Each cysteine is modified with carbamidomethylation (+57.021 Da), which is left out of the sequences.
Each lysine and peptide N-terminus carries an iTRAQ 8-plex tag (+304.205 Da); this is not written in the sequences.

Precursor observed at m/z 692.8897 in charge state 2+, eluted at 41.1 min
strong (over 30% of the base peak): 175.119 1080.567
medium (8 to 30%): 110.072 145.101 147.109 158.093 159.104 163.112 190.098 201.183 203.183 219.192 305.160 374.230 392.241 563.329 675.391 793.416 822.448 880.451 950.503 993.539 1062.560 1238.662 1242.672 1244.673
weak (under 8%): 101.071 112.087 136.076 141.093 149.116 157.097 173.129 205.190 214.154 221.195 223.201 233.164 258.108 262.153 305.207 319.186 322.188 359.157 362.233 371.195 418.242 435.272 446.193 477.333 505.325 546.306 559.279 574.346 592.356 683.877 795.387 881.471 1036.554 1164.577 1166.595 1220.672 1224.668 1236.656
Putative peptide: SLSTEQLFR
Reliability: secure, 99%
Modifications: only the fixed ones; Calculated mass: 1383.7665 Da; Error: -1.2 ppm; Backbone bonds with an ion: 7 of 8; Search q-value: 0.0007; Observed mass: 1383.765 Da; Order not fixed by the main ion series: T4-E5
Annotated peaks:
  175.12 y1
  563.33 y4
  392.24 b1
  880.45 y7
  993.54 y8
  950.50 b6
  822.45 b5
  158.09 y1-NH3
  305.16 y2-NH3
  793.42 y6
  675.39 b4-H2O
  101.07 imm Q
  435.27 y3
  112.09 imm R-NH3
  322.19 y2
  505.33 b2
  418.24 y3-NH3
  359.16 int TEQ
  683.88 p-H2O^2+
  546.31 y4-NH3
  592.36 b3
  477.33 a2
  574.35 b3-H2O

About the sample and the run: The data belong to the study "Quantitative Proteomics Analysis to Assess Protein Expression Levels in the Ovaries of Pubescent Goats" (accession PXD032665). The material is from Capra hircus. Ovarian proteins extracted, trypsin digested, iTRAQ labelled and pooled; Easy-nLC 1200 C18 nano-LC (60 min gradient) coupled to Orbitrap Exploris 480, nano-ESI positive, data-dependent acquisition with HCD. Conditions of this sample: strain: Anhui white goat; material: ovary; itraq mix: prepubertal and pubertal ovaries. enzyme=trypsin.